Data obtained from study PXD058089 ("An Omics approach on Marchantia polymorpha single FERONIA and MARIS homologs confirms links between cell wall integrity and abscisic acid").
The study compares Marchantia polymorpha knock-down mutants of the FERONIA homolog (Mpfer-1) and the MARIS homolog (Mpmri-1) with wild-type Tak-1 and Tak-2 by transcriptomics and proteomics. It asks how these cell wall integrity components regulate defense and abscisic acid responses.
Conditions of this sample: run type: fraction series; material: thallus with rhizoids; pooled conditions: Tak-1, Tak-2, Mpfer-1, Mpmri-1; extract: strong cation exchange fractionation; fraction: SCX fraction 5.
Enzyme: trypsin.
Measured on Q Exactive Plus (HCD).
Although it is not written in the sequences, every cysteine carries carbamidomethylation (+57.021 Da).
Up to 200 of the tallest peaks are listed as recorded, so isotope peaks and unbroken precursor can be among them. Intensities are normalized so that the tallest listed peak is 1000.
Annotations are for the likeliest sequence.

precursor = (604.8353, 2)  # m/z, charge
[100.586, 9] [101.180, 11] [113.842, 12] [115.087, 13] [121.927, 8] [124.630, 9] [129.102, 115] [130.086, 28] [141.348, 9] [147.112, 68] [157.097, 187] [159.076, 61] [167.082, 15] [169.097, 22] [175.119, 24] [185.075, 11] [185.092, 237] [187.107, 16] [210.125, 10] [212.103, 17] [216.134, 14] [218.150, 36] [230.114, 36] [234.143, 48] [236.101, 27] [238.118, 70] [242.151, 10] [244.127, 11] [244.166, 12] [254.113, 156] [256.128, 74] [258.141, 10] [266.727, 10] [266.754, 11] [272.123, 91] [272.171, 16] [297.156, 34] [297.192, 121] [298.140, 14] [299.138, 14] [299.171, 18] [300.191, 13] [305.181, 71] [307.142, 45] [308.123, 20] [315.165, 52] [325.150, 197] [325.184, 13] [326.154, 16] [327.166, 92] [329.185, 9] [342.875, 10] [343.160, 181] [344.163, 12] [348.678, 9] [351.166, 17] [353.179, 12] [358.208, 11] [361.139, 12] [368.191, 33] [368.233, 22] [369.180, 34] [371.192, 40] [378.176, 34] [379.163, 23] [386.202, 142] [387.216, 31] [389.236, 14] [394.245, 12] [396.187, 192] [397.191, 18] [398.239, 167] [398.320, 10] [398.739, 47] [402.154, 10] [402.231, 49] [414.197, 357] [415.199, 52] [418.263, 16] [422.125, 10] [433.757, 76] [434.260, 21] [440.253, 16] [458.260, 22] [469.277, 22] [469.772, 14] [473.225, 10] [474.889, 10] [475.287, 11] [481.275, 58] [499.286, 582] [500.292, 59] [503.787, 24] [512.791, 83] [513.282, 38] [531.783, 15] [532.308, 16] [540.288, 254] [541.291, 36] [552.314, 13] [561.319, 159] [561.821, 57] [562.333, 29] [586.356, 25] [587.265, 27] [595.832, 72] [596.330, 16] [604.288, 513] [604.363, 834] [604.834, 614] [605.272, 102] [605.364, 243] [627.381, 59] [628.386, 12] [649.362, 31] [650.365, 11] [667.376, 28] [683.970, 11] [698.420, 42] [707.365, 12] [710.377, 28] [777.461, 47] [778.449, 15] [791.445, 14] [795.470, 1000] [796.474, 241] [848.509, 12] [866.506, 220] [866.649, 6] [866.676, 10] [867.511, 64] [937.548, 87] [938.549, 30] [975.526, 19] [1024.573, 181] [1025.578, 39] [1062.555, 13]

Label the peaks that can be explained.
147.11 [y1]; 234.14 [y2]; 305.18 [y3]; 402.23 [y4]; 499.29 [y5]; 627.38 [y6]; 698.42 [y7]; 795.47 [y8]; 398.24 [y8++]; 866.51 [y9]; 433.76 [y9++]; 937.55 [y10]; 469.28 [y10++]; 1024.57 [y11]; 512.79 [y11++]; 561.32 [y12++]; 185.09 [b2]; 272.12 [b3]; 343.16 [b4]; 414.20 [b5]; 710.38 [b8]; 975.53 [b11]; 1062.56 [b12]; 531.78 [b12++]; 129.10 [y1-H2O]; 130.09 [y1-NH3]; 216.13 [y2-H2O]; 481.28 [y5-H2O]; 777.46 [y8-H2O]; 778.45 [y8-NH3]; 389.24 [y8-H2O++]; 503.79 [y11-H2O++]; 552.31 [y12-H2O++]; 167.08 [b2-H2O]; 254.11 [b3-H2O]; 325.15 [b4-H2O]; 396.19 [b5-H2O]; 157.10 [a2]; 244.13 [a3]; 315.17 [a4]; 386.20 [a5]; 595.83 [parent-H2O++]; 604.83 [parent++]; 159.08 [int. SA]; 169.10 [int. AP]; 212.10 [int. SAA-H2O]; 230.11 [int. SAA]; 238.12 [int. PSA-H2O]; 256.13 [int. PSA]; 297.19 [int. PAK]; 327.17 [int. PSAA]; 353.18 [int. PPAS]; 394.25 [int. PAKP]; 562.33 [int. PAKPPA]; 326.15 [b4-H2O iso1]; 344.16 [b4 iso1]; 397.19 [b5-H2O iso1]; 398.74 [y8++ iso1]; 415.20 [b5 iso1]; 434.26 [y9++ iso1]; 500.29 [y5 iso1]; 561.82 [y12++ iso1]; 596.33 [parent-H2O++ iso1]; 628.39 [y6 iso1]; 796.47 [y8 iso1]; 867.51 [y9 iso1]; 938.55 [y10 iso1]; 1025.58 [y11 iso1]

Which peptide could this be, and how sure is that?
SPSAAPAKPPASK 99%

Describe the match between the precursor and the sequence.
Since the calculated m/z is 604.8353, the error works out to 0.0 ppm.